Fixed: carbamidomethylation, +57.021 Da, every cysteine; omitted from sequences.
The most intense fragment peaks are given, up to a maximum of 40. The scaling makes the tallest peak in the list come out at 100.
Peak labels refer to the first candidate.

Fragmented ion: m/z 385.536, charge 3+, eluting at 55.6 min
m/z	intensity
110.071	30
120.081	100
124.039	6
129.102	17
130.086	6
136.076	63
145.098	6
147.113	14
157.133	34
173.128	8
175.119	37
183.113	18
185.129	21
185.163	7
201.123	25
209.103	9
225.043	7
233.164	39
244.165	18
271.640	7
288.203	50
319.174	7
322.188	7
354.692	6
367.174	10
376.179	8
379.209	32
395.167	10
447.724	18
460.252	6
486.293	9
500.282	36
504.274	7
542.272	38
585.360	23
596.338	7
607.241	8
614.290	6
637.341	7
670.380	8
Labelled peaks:
  120.081 immonium F
  288.203 y(2)
  233.164 a(2)
  175.119 y(1)
  500.282 y(4)
  157.133 int(IA-CO)
  110.071 immonium H
  185.129 int(IA)
  447.724 y(8)(2+)
  395.167 int(ADAH)
  209.103 int(AH)
  637.341 y(5)
  319.174 y(5)(2+)
  354.692 y(6)(2+)
ID: FIADAHPDIR
P(correct): 99%
Chemical formula: C52H79N15O15; Share of listed intensity explained: 52%; Backbone bonds with an ion: 6 of 9; Precursor neutral mass: 1153.586 Da

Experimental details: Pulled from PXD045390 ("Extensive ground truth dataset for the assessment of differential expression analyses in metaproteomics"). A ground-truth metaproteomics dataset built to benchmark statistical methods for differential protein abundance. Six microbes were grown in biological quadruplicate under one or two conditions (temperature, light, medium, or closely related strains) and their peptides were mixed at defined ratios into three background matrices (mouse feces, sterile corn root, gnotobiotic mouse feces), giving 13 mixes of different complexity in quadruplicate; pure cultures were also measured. The proteins underwent trypsin digestion. Fragmentation by HCD; spectra measured on Orbitrap Exploris 480.